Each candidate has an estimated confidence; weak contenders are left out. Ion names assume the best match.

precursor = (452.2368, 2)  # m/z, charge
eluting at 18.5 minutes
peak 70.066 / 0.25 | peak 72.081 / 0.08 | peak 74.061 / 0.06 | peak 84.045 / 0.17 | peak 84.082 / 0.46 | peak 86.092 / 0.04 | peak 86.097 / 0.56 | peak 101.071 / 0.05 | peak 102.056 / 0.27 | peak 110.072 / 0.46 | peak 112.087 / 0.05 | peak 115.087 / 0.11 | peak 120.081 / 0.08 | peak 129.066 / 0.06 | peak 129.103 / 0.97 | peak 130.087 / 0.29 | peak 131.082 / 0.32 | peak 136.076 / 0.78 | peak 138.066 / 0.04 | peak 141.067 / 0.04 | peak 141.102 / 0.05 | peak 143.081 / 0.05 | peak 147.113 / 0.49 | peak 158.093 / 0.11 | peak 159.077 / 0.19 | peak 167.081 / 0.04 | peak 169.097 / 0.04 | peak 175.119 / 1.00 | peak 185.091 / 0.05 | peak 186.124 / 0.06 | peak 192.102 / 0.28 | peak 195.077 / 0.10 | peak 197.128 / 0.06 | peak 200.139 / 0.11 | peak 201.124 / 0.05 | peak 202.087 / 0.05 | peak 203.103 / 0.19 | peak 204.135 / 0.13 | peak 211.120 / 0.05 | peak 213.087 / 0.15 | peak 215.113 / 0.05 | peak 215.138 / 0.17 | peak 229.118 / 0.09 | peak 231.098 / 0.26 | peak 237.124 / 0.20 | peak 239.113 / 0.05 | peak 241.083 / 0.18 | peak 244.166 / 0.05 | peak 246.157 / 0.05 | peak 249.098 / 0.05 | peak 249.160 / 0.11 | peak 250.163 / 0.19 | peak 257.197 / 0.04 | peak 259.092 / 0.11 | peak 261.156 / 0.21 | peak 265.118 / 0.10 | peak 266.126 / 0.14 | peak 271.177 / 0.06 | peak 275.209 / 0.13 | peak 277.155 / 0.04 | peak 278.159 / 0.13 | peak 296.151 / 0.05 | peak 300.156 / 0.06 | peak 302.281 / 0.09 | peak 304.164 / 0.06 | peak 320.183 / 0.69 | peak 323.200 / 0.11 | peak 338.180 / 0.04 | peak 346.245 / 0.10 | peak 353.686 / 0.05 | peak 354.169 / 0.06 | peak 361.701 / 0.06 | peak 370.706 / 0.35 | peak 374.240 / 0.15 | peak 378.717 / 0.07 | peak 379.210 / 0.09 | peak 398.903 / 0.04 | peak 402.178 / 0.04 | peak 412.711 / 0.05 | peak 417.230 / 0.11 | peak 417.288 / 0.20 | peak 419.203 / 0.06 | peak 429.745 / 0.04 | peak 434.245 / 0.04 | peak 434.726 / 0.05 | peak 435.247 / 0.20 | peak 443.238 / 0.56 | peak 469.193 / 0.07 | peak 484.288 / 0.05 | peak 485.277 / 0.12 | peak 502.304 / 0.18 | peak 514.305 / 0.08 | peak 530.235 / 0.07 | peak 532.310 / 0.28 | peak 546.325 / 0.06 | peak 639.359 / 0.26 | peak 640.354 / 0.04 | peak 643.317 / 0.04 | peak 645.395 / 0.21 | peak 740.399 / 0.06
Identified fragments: y1 = 147.113, y2 = 204.135, y3 = 261.156, y4 = 374.240, y5 = 502.304, y6 = 639.359, y6(2+) = 320.183, y7 = 740.399, y7(2+) = 370.706, b2 = 265.118, b3 = 402.178, b4 = 530.235, b5 = 643.317, y1-H2O = 129.103, y1-NH3 = 130.087, y2-H2O = 186.124, y5-NH3 = 485.277, y7-H2O(2+) = 361.701, a2 = 237.124, prec-H2O(2+) = 443.238, internal HQI = 379.210, Imm-T = 74.061, Imm-Q-NH3 = 84.045, Imm-K-NH3 = 84.082, Imm-L/I = 86.097, Imm-Q = 101.071, Imm-H = 110.072, Imm-Y = 136.076
Call: YTHQIGGK
Match probability: 99%
Competing matches: -
Explained intensity: 49% | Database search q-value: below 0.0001 | Source protein: NADH dehydrogenase subunit 11 (nad11, A0A5J6CBK2) | Position in protein: 155-162 | Taxon: Ectocarpus siliculosus

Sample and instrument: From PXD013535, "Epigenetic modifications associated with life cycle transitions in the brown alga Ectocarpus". In terms of species, the sample is from Ectocarpus siliculosus. Histones acid-extracted from isolated nuclei, TCA-precipitated, separated on 14% SDS-PAGE; bands excised and digested with trypsin/LysC (or chymotrypsin, ArgC, elastase); nanoLC-MS/MS on Q Exactive HF-X or TripleTOF 6600, Mascot search. Experimental condition: strain: Ec32; material: histones from isolated nuclei; extract: acid-extracted histones, SDS-PAGE gel band, protease digest. For digestion, trypsin was used. Fragmentation: HCD; instrument: Q Exactive HF-X.